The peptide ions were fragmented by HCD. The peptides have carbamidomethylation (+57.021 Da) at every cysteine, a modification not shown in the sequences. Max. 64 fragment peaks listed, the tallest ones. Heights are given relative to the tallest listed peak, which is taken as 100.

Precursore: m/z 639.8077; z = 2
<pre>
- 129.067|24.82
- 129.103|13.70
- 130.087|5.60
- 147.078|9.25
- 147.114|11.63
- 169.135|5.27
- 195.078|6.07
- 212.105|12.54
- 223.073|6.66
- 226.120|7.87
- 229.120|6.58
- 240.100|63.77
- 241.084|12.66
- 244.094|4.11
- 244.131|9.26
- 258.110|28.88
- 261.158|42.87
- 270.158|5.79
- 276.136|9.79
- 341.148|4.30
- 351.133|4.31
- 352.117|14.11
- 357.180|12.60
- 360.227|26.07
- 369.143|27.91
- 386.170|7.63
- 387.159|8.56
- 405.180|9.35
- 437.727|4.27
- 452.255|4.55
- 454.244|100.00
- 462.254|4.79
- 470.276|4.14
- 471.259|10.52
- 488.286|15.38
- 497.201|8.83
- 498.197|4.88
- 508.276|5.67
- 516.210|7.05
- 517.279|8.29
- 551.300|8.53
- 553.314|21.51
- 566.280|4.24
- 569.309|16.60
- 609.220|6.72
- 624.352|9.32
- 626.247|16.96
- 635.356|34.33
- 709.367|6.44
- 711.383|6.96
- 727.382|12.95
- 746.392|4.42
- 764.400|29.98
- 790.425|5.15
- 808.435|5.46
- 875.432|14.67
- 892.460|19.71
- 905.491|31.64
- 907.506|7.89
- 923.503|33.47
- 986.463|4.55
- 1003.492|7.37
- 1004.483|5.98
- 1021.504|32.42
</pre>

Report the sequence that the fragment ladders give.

The precursor m/z of 639.8077 at charge 2+ translates to a neutral mass of 1277.601 Da.

y series (read from the C-terminus; start 19.018, water plus a proton):
y1 147.114: +128.096 = K
y2 261.158: +114.044 = N
y3 360.227: +99.069 = V
y4 488.286: +128.059 = Q
y5 635.356: +147.070 = F
y6 764.400: +129.044 = E
y7 892.460: +128.060 = Q
y8 1021.504: +129.044 = E
From the final y ion to the whole peptide (MH+): 257.10 = a gap (could be A + W, or E + Q, in either order)

The steps fix [257.10]EQEFQVNK, where a mass stands for residues that they leave open.

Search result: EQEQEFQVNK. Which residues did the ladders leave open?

Gap 257.10 -> EQ (257.101)
Calculated mass 1277.589 Da; observed 1277.601 Da.

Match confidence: almost certain
Matched peaks:
240.100 b2-H2O
261.158 y2
635.356 y5
1021.504 y8
764.400 y6
258.110 b2
369.143 b3-H2O
360.227 y3
892.460 y7
626.247 b5-H2O
488.286 y4
875.432 y7-NH3
129.103 y1-H2O
241.084 b2-NH3
147.114 y1
471.259 y4-NH3
276.136 internal FQ
405.180 internal QEF
244.131 y2-NH3
497.201 b4-H2O
386.170 internal QEQ
1003.492 y8-H2O
1004.483 y8-NH3
130.087 y1-NH3
746.392 y6-H2O
437.727 y7-H2O++
566.280 y9-H2O++
470.276 y4-H2O